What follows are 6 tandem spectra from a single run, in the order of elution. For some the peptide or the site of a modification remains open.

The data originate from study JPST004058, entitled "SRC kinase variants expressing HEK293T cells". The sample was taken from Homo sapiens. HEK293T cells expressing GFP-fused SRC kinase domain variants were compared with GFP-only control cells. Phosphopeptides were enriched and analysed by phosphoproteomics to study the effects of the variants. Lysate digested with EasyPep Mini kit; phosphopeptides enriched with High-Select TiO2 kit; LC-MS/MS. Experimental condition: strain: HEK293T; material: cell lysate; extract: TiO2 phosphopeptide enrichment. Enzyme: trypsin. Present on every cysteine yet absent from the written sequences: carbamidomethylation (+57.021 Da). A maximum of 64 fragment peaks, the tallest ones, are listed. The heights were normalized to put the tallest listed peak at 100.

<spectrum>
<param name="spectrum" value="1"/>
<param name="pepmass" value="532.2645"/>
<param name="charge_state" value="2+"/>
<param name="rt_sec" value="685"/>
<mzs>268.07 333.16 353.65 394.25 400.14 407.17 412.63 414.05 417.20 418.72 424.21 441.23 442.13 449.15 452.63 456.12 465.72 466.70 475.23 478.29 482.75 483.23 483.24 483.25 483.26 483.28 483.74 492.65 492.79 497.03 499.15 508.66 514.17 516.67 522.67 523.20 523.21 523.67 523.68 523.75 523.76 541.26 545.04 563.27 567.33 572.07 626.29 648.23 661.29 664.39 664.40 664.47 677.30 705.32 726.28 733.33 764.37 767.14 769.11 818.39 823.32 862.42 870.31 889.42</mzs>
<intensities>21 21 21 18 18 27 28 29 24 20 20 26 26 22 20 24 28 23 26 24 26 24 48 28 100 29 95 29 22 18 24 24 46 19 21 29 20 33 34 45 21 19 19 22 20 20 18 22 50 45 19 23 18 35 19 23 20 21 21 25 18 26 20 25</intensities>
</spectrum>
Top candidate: RY[Phospho]PAHLAR (confidence 0.90)
Theoretical neutral mass: 1062.5124 Da
What each peak is:
| m/z | ion |
|---|---|
| 567.33 | y5 |
| 664.39 | y6 +P |
| 400.14 | b2 +RY[Phospho] |
| 818.39 | b6 |
| 889.42 | b7 +A |
| 478.29 | y4-H2O |
| 483.28 | precursor-H3PO4++ |
| 523.75 | precursor-NH3++ |

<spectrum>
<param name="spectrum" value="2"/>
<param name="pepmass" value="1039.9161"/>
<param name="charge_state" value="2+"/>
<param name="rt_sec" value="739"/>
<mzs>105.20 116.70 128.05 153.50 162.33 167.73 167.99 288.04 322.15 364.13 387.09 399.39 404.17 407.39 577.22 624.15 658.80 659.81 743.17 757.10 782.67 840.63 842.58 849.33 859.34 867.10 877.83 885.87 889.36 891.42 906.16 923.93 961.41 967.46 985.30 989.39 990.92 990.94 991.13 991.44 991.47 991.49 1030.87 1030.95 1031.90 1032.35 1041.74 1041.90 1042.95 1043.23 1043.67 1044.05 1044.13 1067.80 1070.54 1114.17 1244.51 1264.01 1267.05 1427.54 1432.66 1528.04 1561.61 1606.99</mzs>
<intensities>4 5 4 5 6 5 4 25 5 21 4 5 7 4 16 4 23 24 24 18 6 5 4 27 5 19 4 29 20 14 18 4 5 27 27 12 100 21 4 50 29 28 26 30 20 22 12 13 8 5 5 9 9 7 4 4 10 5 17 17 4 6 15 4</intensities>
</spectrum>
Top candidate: S[Phospho]QIRSRT[Phospho]PSASNDDQQE (confidence 0.45); else S[Phospho]QIRS[Phospho]RTPSASNDDQQE (confidence 0.25); else SQIRS[Phospho]RT[Phospho]PSASNDDQQE (confidence 0.10)
The doubt is over which residue is modified.
What each peak is (best match):
| m/z | ion |
|---|---|
| 404.17 | y3 +QQE |
| 1427.54 | y12 |
| 989.39 | b7 |
| 1244.51 | b10 +PSA |
| 891.42 | b7-H3PO4 |
| 990.92 | precursor-H3PO4++ |

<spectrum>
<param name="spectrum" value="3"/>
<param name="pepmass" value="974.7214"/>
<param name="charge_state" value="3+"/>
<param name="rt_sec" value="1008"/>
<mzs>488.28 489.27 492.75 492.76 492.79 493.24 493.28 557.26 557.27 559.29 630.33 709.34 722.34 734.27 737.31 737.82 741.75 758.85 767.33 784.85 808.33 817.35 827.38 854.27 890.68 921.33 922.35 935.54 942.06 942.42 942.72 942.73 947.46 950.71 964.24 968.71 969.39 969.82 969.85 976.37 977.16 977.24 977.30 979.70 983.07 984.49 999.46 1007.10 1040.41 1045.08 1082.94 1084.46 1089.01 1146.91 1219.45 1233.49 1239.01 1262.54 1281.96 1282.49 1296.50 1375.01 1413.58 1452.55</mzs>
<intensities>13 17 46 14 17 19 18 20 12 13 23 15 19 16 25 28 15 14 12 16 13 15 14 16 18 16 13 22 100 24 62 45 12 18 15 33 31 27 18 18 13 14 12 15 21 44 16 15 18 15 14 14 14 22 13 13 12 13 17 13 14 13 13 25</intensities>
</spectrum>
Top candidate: TTES[Phospho]GSDS[Phospho]ESKPDQEAEPQEAAGAQGR (confidence 0.15); else TTES[Phospho]GS[Phospho]DSESKPDQEAEPQEAAGAQGR (confidence 0.15); else T[Phospho]TESGS[Phospho]DSESKPDQEAEPQEAAGAQGR (confidence 0.10); else T[Phospho]TESGSDS[Phospho]ESKPDQEAEPQEAAGAQGR (confidence 0.10)
The doubt is over which residue is modified.
What each peak is (best match):
| m/z | ion |
|---|---|
| 559.29 | y6 |
| 630.33 | y7 +A |
| 984.49 | y10 +PQE |
| 492.75 | y10++ |
| 557.26 | y11++ +E |
| 827.38 | y16++ |
| 999.46 | y19++ +ESK |
| 1082.94 | y20++ +S[Phospho] |
| 969.82 | b17++ |
| 1146.91 | b20++ +PQE |
| 1281.96 | b24++ |
| 942.06 | precursor-H3PO4+++ |
| 968.71 | precursor-H2O+++ |

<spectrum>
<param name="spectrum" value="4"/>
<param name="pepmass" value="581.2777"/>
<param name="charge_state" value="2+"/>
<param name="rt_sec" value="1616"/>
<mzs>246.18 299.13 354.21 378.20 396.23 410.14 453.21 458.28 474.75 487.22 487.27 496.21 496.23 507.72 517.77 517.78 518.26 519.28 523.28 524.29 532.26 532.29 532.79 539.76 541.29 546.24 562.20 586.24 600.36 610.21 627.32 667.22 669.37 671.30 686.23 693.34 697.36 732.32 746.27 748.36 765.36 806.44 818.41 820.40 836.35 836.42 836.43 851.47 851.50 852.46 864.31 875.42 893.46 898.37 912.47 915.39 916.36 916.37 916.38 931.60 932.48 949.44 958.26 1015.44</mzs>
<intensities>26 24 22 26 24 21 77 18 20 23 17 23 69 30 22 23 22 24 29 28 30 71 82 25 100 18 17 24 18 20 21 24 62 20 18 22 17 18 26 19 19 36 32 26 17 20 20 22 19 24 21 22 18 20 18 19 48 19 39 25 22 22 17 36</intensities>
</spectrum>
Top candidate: GLSHS[Phospho]PWAVK (confidence 0.95)
Theoretical neutral mass: 1160.5380 Da
What each peak is:
| m/z | ion |
|---|---|
| 246.18 | y2 +VK |
| 600.36 | y5 +PWA |
| 496.23 | y8++ +SHS[Phospho] |
| 562.20 | b5 |
| 916.37 | b8 +PWA |
| 1015.44 | b9 +V |
| 669.37 | y6-H3PO4 |
| 806.44 | y7-H3PO4 |
| 893.46 | y8-H3PO4 |
| 487.22 | y8-H2O++ |
| 898.37 | b8-H2O |
| 532.29 | precursor-H3PO4++ |
| 532.79 | precursor-H3PO4++ iso1 |

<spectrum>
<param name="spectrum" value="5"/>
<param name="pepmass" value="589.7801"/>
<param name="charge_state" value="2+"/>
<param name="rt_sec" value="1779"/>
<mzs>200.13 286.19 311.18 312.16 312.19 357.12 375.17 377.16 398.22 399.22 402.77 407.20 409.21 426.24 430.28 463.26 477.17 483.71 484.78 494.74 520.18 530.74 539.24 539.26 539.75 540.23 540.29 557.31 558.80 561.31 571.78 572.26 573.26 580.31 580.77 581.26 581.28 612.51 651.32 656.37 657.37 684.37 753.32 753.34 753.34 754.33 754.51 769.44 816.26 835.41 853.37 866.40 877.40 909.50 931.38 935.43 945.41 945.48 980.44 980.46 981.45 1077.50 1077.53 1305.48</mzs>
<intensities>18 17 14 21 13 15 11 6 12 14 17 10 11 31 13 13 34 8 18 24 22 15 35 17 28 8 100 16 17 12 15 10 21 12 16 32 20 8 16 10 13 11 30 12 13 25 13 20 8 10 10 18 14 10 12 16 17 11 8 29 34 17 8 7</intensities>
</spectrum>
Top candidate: TPNLYIY[Phospho]SK (confidence 0.98)
Theoretical neutral mass: 1177.5420 Da
What each peak is:
| m/z | ion |
|---|---|
| 477.17 | y3 +Y[Phospho]SK |
| 753.32 | y5 +YI |
| 377.16 | y5++ |
| 866.40 | y6 +L |
| 980.44 | y7 +N |
| 1077.50 | y8 +P |
| 539.26 | y8++ |
| 426.24 | b4 |
| 945.41 | b7 +YIY[Phospho] |
| 530.74 | y8-NH3++ |
| 409.21 | b4-NH3 |
| 572.26 | b5-NH3 |
| 684.37 | b6-H2O |
| 580.77 | precursor-H2O++ |
| 581.26 | precursor-NH3++ |
| 520.18 | internal-YIY[Phospho] |

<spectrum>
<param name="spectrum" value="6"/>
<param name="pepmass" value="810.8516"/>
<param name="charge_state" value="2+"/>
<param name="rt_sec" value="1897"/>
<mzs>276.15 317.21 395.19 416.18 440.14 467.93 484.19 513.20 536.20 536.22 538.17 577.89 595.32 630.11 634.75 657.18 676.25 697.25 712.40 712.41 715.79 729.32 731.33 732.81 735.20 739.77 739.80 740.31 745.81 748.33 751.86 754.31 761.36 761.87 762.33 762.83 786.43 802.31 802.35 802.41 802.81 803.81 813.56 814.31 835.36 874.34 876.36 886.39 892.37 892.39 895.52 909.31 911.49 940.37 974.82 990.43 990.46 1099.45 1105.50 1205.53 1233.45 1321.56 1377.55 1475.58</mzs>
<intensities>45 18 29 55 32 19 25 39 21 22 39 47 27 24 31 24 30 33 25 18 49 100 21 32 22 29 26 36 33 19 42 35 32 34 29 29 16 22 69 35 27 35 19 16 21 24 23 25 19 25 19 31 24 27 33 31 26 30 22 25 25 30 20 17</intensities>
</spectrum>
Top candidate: VGSGDTNNFPY[Phospho]LEK (confidence 0.90)
Theoretical neutral mass: 1619.6869 Da
What each peak is:
| m/z | ion |
|---|---|
| 276.15 | y2 +EK |
| 729.32 | y5 +PY[Phospho]L |
| 990.43 | y7 +NF |
| 1205.53 | y9 +TN |
| 1377.55 | y11 +GD |
| 732.81 | y12++ +S |
| 416.18 | b5 |
| 892.37 | b9 |
| 761.87 | precursor-H3PO4++ |
| 802.35 | precursor-NH3++ |